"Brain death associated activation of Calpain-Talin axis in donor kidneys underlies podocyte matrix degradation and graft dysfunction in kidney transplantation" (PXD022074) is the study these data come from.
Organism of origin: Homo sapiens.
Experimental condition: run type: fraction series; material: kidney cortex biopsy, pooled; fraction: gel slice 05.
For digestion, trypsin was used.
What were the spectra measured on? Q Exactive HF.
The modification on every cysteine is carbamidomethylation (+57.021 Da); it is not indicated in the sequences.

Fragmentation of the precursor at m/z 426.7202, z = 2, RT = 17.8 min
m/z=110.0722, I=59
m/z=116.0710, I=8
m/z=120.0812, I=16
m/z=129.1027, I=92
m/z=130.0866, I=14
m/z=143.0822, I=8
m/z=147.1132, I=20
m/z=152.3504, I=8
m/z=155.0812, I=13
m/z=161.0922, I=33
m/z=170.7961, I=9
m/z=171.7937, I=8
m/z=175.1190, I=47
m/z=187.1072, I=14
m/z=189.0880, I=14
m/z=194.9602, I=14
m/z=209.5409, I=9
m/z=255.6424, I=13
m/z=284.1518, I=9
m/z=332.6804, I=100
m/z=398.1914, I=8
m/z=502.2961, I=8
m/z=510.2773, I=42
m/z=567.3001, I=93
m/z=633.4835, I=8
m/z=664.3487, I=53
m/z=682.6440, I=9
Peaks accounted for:
110.0722,immonium H
155.0812,internal-PG
161.0922,a2
175.1190,y1
189.0880,b2
255.6424,y4(2+)
284.1518,y5(2+)
332.6804,y6(2+)
510.2773,y4
567.3001,y5
664.3487,y6
Peptide call: TSPGPTHR
Conf.: 95%
Calculated mass: 851.4250 Da
Explained intensity: 65%
Bond coverage: 4 of 7
Protein match: KN motif and ankyrin repeat domain-containing protein 1 (KANK1, Q14678)
Neutral mass: 851.426 Da
Residues the ladder does not order: T1-S2, P5-H7